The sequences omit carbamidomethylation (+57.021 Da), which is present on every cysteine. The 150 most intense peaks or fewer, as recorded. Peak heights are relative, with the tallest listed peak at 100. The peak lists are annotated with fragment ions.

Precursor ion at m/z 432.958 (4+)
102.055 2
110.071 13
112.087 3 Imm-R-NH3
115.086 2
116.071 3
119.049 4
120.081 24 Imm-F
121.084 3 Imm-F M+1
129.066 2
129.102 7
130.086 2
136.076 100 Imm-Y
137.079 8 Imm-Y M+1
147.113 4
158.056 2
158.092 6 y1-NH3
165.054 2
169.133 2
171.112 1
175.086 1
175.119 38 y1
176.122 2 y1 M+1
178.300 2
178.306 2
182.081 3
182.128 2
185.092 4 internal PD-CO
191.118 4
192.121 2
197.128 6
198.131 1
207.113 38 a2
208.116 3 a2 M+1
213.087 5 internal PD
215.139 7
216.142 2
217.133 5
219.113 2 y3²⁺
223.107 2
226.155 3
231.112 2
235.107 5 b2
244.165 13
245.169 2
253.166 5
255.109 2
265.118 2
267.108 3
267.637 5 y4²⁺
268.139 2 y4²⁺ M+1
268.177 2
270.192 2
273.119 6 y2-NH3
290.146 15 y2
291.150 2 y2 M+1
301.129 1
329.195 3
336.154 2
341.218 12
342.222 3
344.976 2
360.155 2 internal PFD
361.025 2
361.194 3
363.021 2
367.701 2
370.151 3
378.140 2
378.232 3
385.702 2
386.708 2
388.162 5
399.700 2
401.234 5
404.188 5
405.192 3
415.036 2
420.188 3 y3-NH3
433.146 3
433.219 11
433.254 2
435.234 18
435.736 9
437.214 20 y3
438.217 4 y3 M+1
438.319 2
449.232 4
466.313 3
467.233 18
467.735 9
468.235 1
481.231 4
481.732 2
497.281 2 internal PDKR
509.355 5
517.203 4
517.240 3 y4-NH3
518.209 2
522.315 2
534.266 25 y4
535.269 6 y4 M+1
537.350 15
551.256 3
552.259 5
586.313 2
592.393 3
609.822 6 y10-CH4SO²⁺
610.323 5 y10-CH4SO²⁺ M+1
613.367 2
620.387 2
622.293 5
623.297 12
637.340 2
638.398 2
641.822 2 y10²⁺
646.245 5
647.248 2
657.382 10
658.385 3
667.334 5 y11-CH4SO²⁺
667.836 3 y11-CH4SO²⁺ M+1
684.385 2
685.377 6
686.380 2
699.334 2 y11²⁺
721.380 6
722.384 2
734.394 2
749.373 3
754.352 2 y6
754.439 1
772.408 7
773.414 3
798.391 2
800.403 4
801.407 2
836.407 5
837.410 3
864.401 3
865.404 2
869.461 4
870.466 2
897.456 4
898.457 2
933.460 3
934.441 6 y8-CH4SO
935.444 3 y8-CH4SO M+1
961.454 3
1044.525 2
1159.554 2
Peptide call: AYPDKRPM[Oxidation]GYPFDR (confident, 99%)
Stretches of unproven order: A1-Y2, K5-M8, G9-Y10

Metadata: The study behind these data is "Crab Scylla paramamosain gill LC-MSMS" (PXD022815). Species sampled: Scylla paramamosain. Digestion enzyme: trypsin. Instrument used: Orbitrap Fusion Lumos. Fragmentation used: HCD.